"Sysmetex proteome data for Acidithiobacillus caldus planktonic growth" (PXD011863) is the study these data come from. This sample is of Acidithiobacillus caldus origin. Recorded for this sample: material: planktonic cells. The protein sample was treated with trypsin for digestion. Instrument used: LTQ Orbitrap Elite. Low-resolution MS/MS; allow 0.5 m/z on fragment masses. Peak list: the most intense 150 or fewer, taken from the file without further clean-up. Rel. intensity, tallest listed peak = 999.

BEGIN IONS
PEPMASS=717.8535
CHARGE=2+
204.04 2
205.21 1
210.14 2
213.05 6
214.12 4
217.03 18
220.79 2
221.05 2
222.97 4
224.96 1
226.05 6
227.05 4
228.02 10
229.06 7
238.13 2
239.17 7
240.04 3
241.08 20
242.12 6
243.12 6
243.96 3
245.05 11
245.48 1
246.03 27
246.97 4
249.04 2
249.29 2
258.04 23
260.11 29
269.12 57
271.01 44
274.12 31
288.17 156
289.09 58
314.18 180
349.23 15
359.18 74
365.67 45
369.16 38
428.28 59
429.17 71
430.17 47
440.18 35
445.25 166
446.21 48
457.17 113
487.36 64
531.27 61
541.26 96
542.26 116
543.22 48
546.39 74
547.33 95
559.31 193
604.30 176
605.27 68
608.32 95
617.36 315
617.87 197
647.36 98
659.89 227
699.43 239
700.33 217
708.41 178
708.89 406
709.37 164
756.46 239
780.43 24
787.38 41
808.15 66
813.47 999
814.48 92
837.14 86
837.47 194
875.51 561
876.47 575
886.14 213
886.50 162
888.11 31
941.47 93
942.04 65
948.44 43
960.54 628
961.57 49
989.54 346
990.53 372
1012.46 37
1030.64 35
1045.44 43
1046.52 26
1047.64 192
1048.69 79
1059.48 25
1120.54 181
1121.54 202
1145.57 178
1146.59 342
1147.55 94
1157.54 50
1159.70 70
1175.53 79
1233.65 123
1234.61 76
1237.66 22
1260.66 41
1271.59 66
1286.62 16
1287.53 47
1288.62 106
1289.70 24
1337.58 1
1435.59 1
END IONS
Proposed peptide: SNSWFGGPDQVLK
Confidence in the match: 0.99
PTMs: none
Elemental formula: C65H95N17O20
Monoisotopic mass: 1433.6939 Da
Explained intensity: 40%
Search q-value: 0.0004
Annotation:
- 260.11: y2
- 289.09: b3
- 359.18: y3
- 457.17: b4-H2O
- 487.36: y4
- 604.30: b5-H2O
- 608.32: y11-H2O²⁺
- 617.36: y11²⁺
- 699.43: y6
- 708.89: parent-H2O²⁺
- 756.46: y7
- 813.47: y8
- 814.48: y8 isotope
- 948.44: b9
- 960.54: y9
- 961.57: y9 isotope
- 1059.48: b10-NH3
- 1146.59: y10
- 1147.55: y10 isotope
- 1157.54: b11-H2O
- 1175.53: b11
- 1233.65: y11
- 1234.61: y11 isotope
- 1260.66: a12
- 1271.59: b12-NH3
- 1288.62: b12
- 1289.70: b12 isotope